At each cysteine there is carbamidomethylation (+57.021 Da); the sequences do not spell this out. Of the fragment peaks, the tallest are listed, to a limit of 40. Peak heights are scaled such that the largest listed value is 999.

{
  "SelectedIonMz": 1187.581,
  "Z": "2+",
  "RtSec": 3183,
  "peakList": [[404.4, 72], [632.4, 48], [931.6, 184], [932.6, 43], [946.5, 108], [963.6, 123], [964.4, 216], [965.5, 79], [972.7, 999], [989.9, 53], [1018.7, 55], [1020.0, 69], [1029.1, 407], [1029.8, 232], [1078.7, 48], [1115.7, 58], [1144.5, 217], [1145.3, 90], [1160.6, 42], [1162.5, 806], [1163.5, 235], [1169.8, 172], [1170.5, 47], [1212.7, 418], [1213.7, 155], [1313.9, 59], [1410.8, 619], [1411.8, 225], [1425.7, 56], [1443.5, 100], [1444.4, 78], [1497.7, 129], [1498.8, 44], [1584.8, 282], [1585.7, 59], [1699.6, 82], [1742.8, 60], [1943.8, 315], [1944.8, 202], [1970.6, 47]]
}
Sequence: AFVLPFDSSPTPPSPSDLDSAAR, probability 0.99
Mods: none; Formula: C106H160N26O36; Bonds covered: 14 of 22; Protein match: Uncharacterized protein (Tb11.01.2460, Q383L0); Position in protein: 309-331; Species: Trypanosoma brucei; Residues the ladder does not order: A1-F2, P5-F6, P15-D17, L18-D19, S20-R23
Marked peaks:
404.4,y4
632.4,y6
931.6,y9
1018.7,y10
1115.7,y11
1212.7,y12
1313.9,y13
1410.8,y14
1497.7,y15
1584.8,y16
1699.6,y17
1943.8,y19
972.7,y19(2+)
1029.1,y20(2+)
1078.7,y21(2+)
964.4,b9
1162.5,b11
1443.5,b14
1742.8,b17
963.6,y19-H2O(2+)
1020.0,y20-H2O(2+)
946.5,b9-H2O
1144.5,b11-H2O
1425.7,b14-H2O
932.6,y9 iso1
965.5,b9 iso1
1145.3,b11-H2O iso1
1163.5,b11 iso1
1213.7,y12 iso1
1411.8,y14 iso1
1444.4,b14 iso1
1498.8,y15 iso1
1585.7,y16 iso1
1944.8,y19 iso1

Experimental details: Taxonomy: Trypanosoma brucei. Recorded for this sample: material: bloodstream-form cells, affinity-purified protein complexes; extract: tandem affinity purification eluate. Digestion protease: trypsin. Fragment spectra were generated by CID and measured on LTQ Orbitrap. MS2 resolution: low (0.5 m/z tolerance).